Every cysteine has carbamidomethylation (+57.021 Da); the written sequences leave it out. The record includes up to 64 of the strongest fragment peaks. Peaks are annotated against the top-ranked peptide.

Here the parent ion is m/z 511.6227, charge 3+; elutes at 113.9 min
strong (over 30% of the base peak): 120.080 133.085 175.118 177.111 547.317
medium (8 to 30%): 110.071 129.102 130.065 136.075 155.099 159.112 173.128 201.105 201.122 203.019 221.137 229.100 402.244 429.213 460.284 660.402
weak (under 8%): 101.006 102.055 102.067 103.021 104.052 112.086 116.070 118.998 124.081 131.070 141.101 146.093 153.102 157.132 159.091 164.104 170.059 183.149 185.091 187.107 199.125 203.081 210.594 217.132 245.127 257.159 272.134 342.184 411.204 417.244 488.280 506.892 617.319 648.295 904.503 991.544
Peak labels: y1 (175.12); y4 (460.28); y5 (547.32); y6 (660.40); y9 (991.54); b2 (201.12); b4 (429.21); y2-NH3 (257.16); b4-H2O (411.20); a2 (173.13); int. PML (342.18); immonium M (104.05); immonium R-NH3 (112.09); immonium F (120.08)
ID: ISPMLSPFISSVVR
Posterior probability: 99%
PTMs: none | Molecular formula: C70H117N17O19S | Precursor mass error: +2.0 ppm | Backbone bonds with an ion: 7 of 13 | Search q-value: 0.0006 | From protein: BRISC and BRCA1-A complex member 2 (Babam2, Q8K3W0) | Residues: 10-23 | Taxon: Mus musculus | Observed mass: 1531.846 Da | Residues the ladder does not order: I1-S2, P3-M4, S6-F8, S11-V13

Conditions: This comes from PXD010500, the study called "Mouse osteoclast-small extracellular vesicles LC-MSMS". organism=Mus musculus. Conditions of this sample: strain: RAW264.7; material: small extracellular vesicles from maturing osteoclasts; treatment: RANKL 100 ng/mL and M-CSF 10 ng/mL; medium: alpha-MEM with 10% FBS; extract: 100,000 g pellet, tryptic digest. Proteolysis: trypsin. Analysis was carried out on Q Exactive.